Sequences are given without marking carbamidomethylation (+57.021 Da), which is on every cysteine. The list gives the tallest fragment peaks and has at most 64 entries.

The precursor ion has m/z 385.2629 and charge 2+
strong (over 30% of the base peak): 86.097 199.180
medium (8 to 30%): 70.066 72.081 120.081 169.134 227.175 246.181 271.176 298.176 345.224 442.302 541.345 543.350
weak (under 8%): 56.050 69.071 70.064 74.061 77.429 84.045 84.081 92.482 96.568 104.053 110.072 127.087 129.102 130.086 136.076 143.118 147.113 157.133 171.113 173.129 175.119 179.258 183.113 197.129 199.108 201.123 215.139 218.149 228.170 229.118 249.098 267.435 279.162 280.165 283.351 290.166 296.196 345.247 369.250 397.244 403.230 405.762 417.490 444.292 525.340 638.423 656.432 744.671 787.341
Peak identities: 70.066 (imm P); 72.081 (imm V); 74.061 (imm T); 84.081 (imm K-NH3); 86.097 (imm L/I); 129.102 (y1-H2O); 130.086 (y1-NH3); 147.113 (y1); 169.134 (PV-CO internal); 171.113 (TP-CO internal); 197.129 (PV internal); 199.108 (TP internal); 199.180 (a2); 215.139 (LT internal); 227.175 (b2); 228.170 (y2-H2O); 246.181 (y2); 280.165 (TPV-H2O internal); 296.196 (PVV internal); 298.176 (TPV internal); 345.247 (y3); 397.244 (TPVV internal); 442.302 (y4); 525.340 (y5-H2O); 543.350 (y5); 638.423 (y6-H2O); 656.432 (y6)
Peptide: LLTPVVK (confident)
Calculated mass: 768.5109 Da | Precursor mass error: +0.4 ppm | Intensity explained: 69% | Bonds covered: 6 of 6 | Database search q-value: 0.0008 | Observed mass: 768.511 Da

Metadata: The sample comes from Dicentrarchus labrax. The sample: material: liver; time: 85 days of feeding. The digest was prepared with trypsin. These spectra were measured on Q Exactive.